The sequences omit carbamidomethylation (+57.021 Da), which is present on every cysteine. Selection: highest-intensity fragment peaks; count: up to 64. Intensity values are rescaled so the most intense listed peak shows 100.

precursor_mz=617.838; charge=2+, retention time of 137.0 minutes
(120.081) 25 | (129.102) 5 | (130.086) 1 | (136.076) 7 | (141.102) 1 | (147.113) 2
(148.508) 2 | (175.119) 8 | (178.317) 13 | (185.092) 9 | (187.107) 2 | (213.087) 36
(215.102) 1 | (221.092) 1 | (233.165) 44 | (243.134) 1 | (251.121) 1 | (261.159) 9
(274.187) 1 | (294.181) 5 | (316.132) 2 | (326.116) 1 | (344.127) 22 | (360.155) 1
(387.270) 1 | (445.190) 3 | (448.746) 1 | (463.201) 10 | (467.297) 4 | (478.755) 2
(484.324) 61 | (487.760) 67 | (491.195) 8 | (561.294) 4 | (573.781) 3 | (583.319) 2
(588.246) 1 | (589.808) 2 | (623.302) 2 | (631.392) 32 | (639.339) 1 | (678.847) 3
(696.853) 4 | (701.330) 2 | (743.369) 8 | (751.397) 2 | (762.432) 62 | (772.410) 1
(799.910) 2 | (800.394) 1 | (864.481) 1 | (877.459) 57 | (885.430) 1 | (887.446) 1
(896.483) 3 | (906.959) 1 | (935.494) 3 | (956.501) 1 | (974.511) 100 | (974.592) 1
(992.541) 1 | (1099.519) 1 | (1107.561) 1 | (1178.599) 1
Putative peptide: LFPDMFPLVR
Confidence: 0.99
PTMs: none; Monoisotopic mass: 1233.6580 Da; Order not shown by the fragments: none
Peak assignments:
y8	974.511
y8++	487.760
y6	762.432
y4	484.324
y7	877.459
a2	233.165
int. PD	213.087
y5	631.392
imm F	120.081
int. PDM	344.127
int. PD-CO	185.092
b2	261.159
y1	175.119
int. FPDM	491.195
y4-NH3	467.297
y9++	561.294
int. PDMFPL	701.330
y8-H2O++	478.755
y8-H2O	956.501
int. FPD	360.155
y3	387.270
y2	274.187
int. PDMFP	588.246

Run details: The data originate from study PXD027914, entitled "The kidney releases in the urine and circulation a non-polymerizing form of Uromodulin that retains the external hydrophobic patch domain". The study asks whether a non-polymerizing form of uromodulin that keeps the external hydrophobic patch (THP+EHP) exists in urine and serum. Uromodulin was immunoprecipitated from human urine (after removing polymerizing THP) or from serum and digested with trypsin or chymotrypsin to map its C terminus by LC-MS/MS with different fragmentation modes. Recorded for this sample: organism: Homo sapiens; method: Orbitrap Fusion Lumos, trypsin digest, EThcD. The proteins were cleaved with trypsin. Ion dissociation was performed by HCD.